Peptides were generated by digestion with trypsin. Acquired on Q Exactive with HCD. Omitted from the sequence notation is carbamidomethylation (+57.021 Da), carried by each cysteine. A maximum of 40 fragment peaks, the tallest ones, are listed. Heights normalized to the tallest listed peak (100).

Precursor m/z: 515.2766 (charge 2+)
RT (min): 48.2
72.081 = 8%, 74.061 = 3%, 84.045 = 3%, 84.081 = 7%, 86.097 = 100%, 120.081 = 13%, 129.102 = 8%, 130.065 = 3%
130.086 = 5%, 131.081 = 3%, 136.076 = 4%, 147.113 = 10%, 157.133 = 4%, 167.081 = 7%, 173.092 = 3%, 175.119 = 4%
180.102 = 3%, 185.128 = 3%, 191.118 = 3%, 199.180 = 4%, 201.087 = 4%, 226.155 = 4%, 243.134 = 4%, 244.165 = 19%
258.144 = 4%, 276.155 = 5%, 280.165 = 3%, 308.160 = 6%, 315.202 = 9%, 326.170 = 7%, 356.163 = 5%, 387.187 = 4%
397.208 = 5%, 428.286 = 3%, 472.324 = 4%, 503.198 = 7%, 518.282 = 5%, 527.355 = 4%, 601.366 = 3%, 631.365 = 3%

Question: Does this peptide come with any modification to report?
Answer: Yes. To be listed: cyclisation to pyroglutamate on the N-terminus and oxidation on M4.

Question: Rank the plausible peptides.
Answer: [-17.0265]-QMIM[+15.9949]VLAPK 98%

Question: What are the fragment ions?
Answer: imm(V) at 72.081, a1 at 84.045, imm(K-17) at 84.081, imm(L/I) at 86.097, y1-18 at 129.102, y1-17 at 130.086, y1 at 147.113, internal LA-28 at 157.133, internal LA at 185.128, y2-18 at 226.155, y2 at 244.165, y3 at 315.202, b3 at 356.163, y4 at 428.286, b4 at 503.198, y5 at 527.355

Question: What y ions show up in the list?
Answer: y1, y2, y3, y4 and y5.

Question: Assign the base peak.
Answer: The peak at m/z 86.097 is imm(L/I): the immonium ion of leucine or isoleucine.

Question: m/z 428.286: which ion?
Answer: m/z 428.286 is identified as y4, representing the last 4 residues (LAPK), charge 1+.